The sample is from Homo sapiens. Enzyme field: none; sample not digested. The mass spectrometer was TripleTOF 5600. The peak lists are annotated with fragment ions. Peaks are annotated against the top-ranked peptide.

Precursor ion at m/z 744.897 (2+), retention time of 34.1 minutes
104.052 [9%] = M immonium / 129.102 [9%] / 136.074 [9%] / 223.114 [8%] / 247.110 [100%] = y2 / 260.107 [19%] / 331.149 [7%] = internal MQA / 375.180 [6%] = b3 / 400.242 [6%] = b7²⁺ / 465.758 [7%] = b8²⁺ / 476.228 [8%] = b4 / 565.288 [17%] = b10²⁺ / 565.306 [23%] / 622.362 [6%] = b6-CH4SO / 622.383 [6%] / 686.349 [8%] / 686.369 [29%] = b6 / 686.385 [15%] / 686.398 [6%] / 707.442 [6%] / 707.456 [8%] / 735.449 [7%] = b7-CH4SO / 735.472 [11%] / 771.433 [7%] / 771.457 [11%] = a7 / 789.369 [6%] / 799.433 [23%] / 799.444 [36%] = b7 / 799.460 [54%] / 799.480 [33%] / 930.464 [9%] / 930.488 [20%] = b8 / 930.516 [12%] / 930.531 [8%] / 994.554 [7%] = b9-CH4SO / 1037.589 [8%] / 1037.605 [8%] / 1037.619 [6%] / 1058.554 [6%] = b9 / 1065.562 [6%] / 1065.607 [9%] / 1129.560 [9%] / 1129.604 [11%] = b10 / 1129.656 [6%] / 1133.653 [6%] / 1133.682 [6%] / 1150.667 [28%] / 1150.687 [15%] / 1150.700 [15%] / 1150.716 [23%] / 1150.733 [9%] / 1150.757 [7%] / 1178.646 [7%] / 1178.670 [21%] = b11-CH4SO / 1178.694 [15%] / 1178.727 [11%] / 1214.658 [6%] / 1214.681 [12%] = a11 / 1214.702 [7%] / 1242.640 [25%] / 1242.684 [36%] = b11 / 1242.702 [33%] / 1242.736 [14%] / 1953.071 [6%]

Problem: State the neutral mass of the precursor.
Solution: 1487.779 Da; that is (m/z − 1.00728) times 2.

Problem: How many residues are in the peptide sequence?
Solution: Number of residues: 13.

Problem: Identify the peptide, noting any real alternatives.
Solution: RM(ox)ATPLLMQALPM (99%)

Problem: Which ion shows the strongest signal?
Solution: The peak at m/z 247.110 belongs to y2, i.e. the last 2 residues (PM), charge 1+.